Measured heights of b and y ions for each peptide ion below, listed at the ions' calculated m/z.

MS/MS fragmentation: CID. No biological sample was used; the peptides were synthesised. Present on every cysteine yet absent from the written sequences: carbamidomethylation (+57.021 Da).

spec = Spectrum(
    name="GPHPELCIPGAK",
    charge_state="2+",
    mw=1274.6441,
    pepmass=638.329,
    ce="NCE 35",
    mz_array=[275.171, 292.140, 372.224, 492.763, 561.292, 565.277, 609.819, 758.423, 791.350, 887.466, 904.435, 984.518, 1121.577, 1129.546],
    intensity_array=[200, 1200, 1400, 1500, 10000, 100, 100, 400, 100, 600, 1500, 5498, 200, 300],
    label=["y3", "b3", "y4", "y9^2+", "y10^2+", "b11^2+", "y11^2+", "y7", "b7", "y8", "b8", "y9", "y10", "b11"]
)

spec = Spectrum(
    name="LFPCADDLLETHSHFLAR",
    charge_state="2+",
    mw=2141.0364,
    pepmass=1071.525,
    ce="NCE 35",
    mz_array=[506.309, 643.367, 719.875, 730.399, 812.908, 819.334, 867.458, 932.418, 941.449, 968.506, 1014.983, 1045.502, 1097.549, 1174.545, 1210.633, 1323.717, 1412.651, 1438.744, 1499.683, 1553.771, 1624.808, 1636.742, 1783.811, 1784.839, 1967.932],
    intensity_array=[200, 400, 200, 800, 200, 200, 700, 1400, 10000, 1200, 500, 200, 1000, 200, 600, 900, 300, 700, 200, 200, 100, 200, 100, 100, 100],
    label=["y4", "y5", "y12^2+", "y6", "y14^2+", "b7", "y7", "b8", "y16^2+", "y8", "y17^2+", "b9", "y9", "b10", "y10", "y11", "b12", "y12", "b13", "y13", "y14", "b14", "b15", "y15", "b17"]
)

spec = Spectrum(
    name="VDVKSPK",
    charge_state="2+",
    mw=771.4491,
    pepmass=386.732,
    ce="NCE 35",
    mz_array=[147.113, 215.103, 244.166, 279.684, 313.679, 314.171, 331.198, 337.198, 442.266, 459.293, 529.298, 558.361, 626.351, 673.388],
    intensity_array=[700, 3999, 900, 10000, 400, 800, 2600, 3401, 500, 2400, 800, 8501, 600, 2800],
    label=["y1", "b2", "y2", "y5^2+", "b6^2+", "b3", "y3", "y6^2+", "b4", "y4", "b5", "y5", "b6", "y6"]
)

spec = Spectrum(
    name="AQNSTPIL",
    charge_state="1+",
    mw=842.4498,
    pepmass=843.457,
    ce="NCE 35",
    mz_array=[245.186, 314.146, 342.239, 401.178, 443.286, 502.226, 530.318, 599.278, 644.361, 712.362, 772.420],
    intensity_array=[200, 1400, 4500, 200, 1100, 10000, 600, 300, 2000, 5698, 200],
    label=["y2", "b3", "y3", "b4", "y4", "b5", "y5", "b6", "y6", "b7", "y7"]
)

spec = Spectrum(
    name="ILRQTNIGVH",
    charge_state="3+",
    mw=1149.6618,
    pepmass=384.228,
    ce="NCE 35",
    mz_array=[156.077, 213.129, 227.175, 255.145, 256.171, 270.150, 306.695, 312.167, 320.674, 363.716, 420.259, 425.251, 448.769, 462.754, 498.303, 511.335, 519.296, 539.294, 612.383, 726.426],
    intensity_array=[1000, 400, 1200, 200, 300, 400, 600, 4700, 300, 2400, 1500, 2600, 100, 10000, 200, 4500, 4299, 900, 300, 800],
    label=["y1", "y4^2+", "b2", "y2", "b4^2+", "y5^2+", "b5^2+", "y3", "y6^2+", "b6^2+", "b7^2+", "y4", "b8^2+", "y8^2+", "b9^2+", "b4", "y9^2+", "y5", "b5", "b6"]
)

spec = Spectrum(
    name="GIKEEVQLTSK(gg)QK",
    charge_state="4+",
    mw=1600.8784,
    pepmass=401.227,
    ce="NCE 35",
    mz_array=[147.113, 171.113, 173.108, 259.158, 273.496, 275.171, 279.150, 299.208, 302.674, 316.182, 328.684, 349.205, 353.198, 392.714, 409.740, 428.250, 435.233, 443.245, 449.256, 473.769, 477.932, 485.932, 499.779, 515.626, 517.309, 523.304, 543.295, 557.293, 587.825, 604.341, 656.361, 705.389, 784.420],
    intensity_array=[200, 800, 100, 100, 300, 400, 100, 200, 400, 1600, 3401, 900, 2100, 4299, 2200, 200, 300, 100, 600, 3999, 10000, 500, 300, 300, 400, 400, 300, 1500, 400, 1200, 900, 400, 200],
    label=["y1", "b2", "y3^3+", "y3^2+", "y6^3+", "y2", "b5^2+", "b3", "y4^2+", "y7^3+", "b6^2+", "y8^3+", "y5^2+", "b7^2+", "y6^2+", "b4", "y10^3+", "b11^3+", "b8^2+", "y7^2+", "y11^3+", "b12^3+", "b9^2+", "y12^3+", "y3", "y8^2+", "b10^2+", "b5", "y9^2+", "y4", "b6", "y5", "b7"]
)

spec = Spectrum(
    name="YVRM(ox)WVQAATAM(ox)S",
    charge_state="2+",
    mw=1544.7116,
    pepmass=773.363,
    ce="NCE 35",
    mz_array=[263.139, 324.122, 419.240, 425.170, 496.207, 525.763, 561.282, 566.276, 567.244, 611.805, 642.297, 647.324, 691.831, 695.303, 720.842, 752.355, 794.371, 851.423, 979.482, 980.451, 1050.519, 1127.486, 1222.604, 1283.587],
    intensity_array=[106, 1702, 638, 106, 2234, 425, 425, 851, 3723, 2659, 1915, 319, 638, 6489, 3403, 3191, 1383, 10000, 6382, 3511, 7339, 532, 4255, 745],
    label=["b2", "y3", "b3", "y4", "y5", "b8^2+", "b9^2+", "b4", "y6", "b10^2+", "y11^2+", "b11^2+", "y12^2+", "y7", "b12^2+", "b5", "y8", "b6", "b7", "y9", "b8", "y10", "b10", "y11"]
)

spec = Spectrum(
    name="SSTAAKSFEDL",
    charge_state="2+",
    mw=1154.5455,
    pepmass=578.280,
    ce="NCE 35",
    mz_array=[247.129, 276.119, 347.156, 369.687, 376.171, 390.698, 418.193, 440.724, 455.219, 491.248, 512.733, 523.240, 534.764, 546.288, 610.272, 633.320, 738.367, 780.389, 809.404, 880.441, 909.431, 981.489, 1024.458],
    intensity_array=[2000, 182, 545, 364, 909, 182, 1273, 545, 728, 2910, 10000, 1273, 4363, 2181, 1818, 1091, 3274, 1273, 3818, 2000, 4546, 1455, 2181],
    label=["y2", "b3", "b4", "y6^2+", "y3", "b8^2+", "b5", "y8^2+", "b9^2+", "y9^2+", "b10^2+", "y4", "y10^2+", "b6", "y5", "b7", "y6", "b8", "y7", "y8", "b9", "y9", "b10"]
)

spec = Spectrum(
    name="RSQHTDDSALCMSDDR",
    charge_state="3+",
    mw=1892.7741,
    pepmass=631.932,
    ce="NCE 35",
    mz_array=[244.140, 246.606, 255.133, 290.146, 305.656, 312.126, 363.170, 372.199, 392.142, 405.173, 420.683, 448.684, 464.199, 484.202, 492.205, 499.718, 509.258, 527.718, 556.260, 585.232, 610.306, 623.245, 636.275, 693.269, 701.796, 725.333, 745.312, 761.798, 783.276, 802.825, 825.828, 840.359, 860.339, 869.344, 896.360, 927.391, 967.397, 998.429, 1054.429, 1111.513, 1169.456],
    intensity_array=[519, 260, 260, 1169, 260, 130, 779, 519, 909, 649, 1688, 779, 1169, 260, 2338, 4285, 649, 390, 2467, 260, 1818, 10000, 519, 519, 649, 260, 779, 390, 5063, 3247, 390, 519, 1039, 130, 2598, 390, 779, 1169, 519, 779, 260],
    label=["b2", "y4^2+", "b4^2+", "y2", "b5^2+", "y5^2+", "b6^2+", "b3", "y6^2+", "y3", "b7^2+", "y7^2+", "b8^2+", "y8^2+", "y4", "b9^2+", "b4", "y9^2+", "b10^2+", "y10^2+", "b5", "y5", "b11^2+", "y12^2+", "b12^2+", "b6", "b13^2+", "y13^2+", "y6", "b14^2+", "y14^2+", "b7", "b15^2+", "y15^2+", "y7", "b8", "y8", "b9", "y9", "b10", "y10"]
)